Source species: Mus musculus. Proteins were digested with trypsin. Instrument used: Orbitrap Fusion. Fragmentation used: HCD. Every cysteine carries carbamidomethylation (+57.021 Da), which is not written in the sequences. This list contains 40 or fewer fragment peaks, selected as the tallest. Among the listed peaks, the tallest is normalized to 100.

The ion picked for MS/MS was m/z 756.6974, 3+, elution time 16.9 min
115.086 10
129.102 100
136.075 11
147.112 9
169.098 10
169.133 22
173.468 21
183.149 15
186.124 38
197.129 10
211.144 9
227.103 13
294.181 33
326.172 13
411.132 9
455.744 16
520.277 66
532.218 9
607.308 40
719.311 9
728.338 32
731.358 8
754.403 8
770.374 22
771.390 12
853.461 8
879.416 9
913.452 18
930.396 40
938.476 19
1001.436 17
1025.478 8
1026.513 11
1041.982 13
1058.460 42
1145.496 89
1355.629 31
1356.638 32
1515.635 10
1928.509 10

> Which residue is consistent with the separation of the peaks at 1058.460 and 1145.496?
The distance between the peaks is 87.036, which fits the residue mass of serine (S), 87.032.

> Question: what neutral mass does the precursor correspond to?
M = (m/z − 1.00728) × 3 = 2267.070 Da.

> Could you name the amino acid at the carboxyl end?
K = lysine.

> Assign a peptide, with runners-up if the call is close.
GKPVEK(gg)CPLSGACYSPEFK
Chance of being right: 0.99

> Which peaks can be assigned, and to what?
129.102 y1-H2O
136.075 Imm-Y
147.112 y1
169.098 b2-NH3
169.133 internal PV-CO
183.149 internal PL-CO
186.124 b2
197.129 internal PV
211.144 internal PL
227.103 internal PE
294.181 y2
326.172 internal PVE
411.132 internal CYS
520.277 y4
532.218 internal EK(gg)C
607.308 y5
728.338 internal PVEK(gg)C
770.374 y6
879.416 y14^2
913.452 b7
930.396 y7
1001.436 y8
1041.982 y17^2
1058.460 y9
1145.496 y10
1355.629 y12
1356.638 y12+i
1515.635 y13

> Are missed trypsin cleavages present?
Missed sites: 0.

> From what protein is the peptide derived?
Coatomer subunit alpha (Copa, Q8CIE6), residues 1179 to 1197.

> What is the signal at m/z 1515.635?
The signal at m/z 1515.635 corresponds to y13, namely the last 13 residues (CPLSGACYSPEFK), charge 1+.